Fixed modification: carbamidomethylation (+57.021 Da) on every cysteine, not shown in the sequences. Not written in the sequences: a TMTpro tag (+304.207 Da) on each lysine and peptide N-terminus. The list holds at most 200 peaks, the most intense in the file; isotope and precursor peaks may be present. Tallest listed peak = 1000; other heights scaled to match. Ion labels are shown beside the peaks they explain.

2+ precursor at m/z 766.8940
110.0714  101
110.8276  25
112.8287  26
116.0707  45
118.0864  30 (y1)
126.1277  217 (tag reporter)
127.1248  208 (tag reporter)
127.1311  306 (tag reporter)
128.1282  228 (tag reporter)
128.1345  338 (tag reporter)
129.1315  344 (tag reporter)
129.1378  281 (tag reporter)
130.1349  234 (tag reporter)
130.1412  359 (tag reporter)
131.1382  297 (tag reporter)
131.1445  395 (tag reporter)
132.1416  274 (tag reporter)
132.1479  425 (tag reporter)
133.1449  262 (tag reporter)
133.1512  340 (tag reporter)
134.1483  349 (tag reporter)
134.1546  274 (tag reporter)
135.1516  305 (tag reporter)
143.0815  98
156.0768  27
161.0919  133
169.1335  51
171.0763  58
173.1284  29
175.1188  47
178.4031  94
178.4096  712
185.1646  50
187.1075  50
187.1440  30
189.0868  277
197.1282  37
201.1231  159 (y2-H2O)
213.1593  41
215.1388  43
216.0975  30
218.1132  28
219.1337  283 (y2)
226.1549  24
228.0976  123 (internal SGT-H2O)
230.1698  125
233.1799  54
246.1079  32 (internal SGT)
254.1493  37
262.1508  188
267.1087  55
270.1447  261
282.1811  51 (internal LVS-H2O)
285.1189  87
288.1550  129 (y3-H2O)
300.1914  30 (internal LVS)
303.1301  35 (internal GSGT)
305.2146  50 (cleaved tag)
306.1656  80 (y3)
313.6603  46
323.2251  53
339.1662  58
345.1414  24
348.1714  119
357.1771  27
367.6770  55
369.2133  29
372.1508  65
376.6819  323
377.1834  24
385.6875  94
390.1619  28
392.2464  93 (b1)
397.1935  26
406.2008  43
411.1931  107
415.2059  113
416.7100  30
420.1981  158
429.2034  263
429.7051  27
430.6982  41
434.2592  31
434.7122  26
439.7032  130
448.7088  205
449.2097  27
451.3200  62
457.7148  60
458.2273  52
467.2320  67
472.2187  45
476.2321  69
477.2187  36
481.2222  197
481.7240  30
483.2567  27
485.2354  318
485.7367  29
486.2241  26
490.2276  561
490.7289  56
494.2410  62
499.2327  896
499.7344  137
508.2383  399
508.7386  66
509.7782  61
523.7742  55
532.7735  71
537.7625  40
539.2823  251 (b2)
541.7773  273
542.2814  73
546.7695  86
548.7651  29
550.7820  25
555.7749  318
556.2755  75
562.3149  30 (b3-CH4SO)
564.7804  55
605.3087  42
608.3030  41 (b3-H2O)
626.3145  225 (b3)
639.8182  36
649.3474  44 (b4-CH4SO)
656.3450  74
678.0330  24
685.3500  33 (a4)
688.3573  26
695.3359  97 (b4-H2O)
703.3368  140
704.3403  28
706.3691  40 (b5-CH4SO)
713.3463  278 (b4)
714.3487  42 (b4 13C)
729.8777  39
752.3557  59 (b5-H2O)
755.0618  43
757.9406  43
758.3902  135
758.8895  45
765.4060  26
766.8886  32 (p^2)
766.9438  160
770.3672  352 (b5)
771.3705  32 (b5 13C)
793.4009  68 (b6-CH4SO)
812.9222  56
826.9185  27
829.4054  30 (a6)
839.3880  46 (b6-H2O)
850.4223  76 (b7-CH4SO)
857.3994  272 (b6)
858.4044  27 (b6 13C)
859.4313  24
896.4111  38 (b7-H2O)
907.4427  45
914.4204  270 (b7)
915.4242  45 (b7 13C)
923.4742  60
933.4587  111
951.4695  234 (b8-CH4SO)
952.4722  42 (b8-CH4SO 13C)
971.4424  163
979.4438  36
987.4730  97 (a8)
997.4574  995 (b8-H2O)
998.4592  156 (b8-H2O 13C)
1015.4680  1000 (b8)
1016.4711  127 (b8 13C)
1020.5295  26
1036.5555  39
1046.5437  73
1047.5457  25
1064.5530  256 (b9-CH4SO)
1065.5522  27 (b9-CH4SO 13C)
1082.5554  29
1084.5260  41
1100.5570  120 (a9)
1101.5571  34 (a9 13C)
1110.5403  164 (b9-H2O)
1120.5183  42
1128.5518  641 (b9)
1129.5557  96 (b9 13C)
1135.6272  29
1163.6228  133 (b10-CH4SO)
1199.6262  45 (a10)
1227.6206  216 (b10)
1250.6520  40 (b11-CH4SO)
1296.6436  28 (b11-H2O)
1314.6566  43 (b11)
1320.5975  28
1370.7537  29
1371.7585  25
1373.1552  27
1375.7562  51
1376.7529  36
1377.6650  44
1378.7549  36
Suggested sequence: SM[Oxidation]SSGSGTLVSTV
Conf.: almost certain
Chemical formula: C56[13C]7H110N14[15N]2O25S | Cleavages seen: 12 of 12

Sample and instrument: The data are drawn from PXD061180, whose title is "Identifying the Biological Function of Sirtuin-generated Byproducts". Material from Homo sapiens was analysed. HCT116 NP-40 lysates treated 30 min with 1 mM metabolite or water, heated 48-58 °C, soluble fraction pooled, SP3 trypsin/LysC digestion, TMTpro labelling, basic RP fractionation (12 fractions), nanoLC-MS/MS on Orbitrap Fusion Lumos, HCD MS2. The sample: strain: HCT116; material: cell lysate; extract: soluble fraction after 48-58 °C heat gradient; multiplexed treatments: water control, O-acetyl-ADP-ribose, ADP-ribose, nicotinamide, NAD, AMP (1 mM each). Proteins were digested with trypsin. Spectra were recorded on Orbitrap Fusion Lumos using HCD fragmentation.